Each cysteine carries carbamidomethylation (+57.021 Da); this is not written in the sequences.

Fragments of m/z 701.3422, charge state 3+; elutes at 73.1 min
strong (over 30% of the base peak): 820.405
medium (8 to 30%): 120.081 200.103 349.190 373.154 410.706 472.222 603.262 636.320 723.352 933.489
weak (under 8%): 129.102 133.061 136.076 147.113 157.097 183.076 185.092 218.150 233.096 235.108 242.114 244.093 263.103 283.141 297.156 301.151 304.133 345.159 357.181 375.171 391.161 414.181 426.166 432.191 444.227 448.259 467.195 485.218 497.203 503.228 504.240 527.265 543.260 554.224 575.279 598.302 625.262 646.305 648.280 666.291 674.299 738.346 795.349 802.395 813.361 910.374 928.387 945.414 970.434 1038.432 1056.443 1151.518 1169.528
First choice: AQTMAYFDQLIPSGMVMAK
Match confidence: 99%
Theoretical neutral mass: 2101.0046 Da; Error: +0.1 ppm; Intensity explained: 88%; Bond coverage: 16 of 18; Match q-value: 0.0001; From protein: 2-hydroxyacyl-CoA dehydratase (GQ588_12615, A0A857DJ96); Species: Dehalobacter restrictus; Residues whose order the peaks leave open: A1-Q2, G14-M15
Marked peaks: 120.081 (imm F), 129.102 (y1-H2O), 136.076 (imm Y), 147.113 (y1), 157.097 (int PS-CO), 183.076 (b2-NH3), 185.092 (int PS), 200.103 (b2), 218.150 (y2), 233.096 (int TM), 235.108 (int AY), 242.114 (int PSG), 244.093 (int DQ), 263.103 (int FD), 283.141 (b3-H2O), 301.151 (b3), 304.133 (int TMA), 349.190 (y3), 373.154 (int PSGM), 375.171 (int SGMV), 391.161 (int FDQ), 410.706 (y8++), 414.181 (b4-H2O), 426.166 (int YFD), 432.191 (b4), 448.259 (y4), 467.195 (int TMAY), 472.222 (int PSGMV), 485.218 (b5-H2O), 497.203 (int AYFD), 503.228 (b5), 554.224 (int YFDQ), 603.262 (int PSGMVM), 636.320 (y6), 648.280 (b6-H2O), 666.291 (b6), 723.352 (y7), 795.349 (b7-H2O), 802.395 (y8-H2O), 813.361 (b7), 820.405 (y8), 910.374 (b8-H2O), 928.387 (b8), 933.489 (y9), 1038.432 (b9-H2O), 1056.443 (b9), 1151.518 (b10-H2O), 1169.528 (b10)

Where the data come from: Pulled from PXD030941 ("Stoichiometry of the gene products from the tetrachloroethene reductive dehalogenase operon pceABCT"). Sample species: Dehalobacter restrictus. The sample was digested using trypsin. Fragmentation: HCD; instrument: Orbitrap Exploris 480.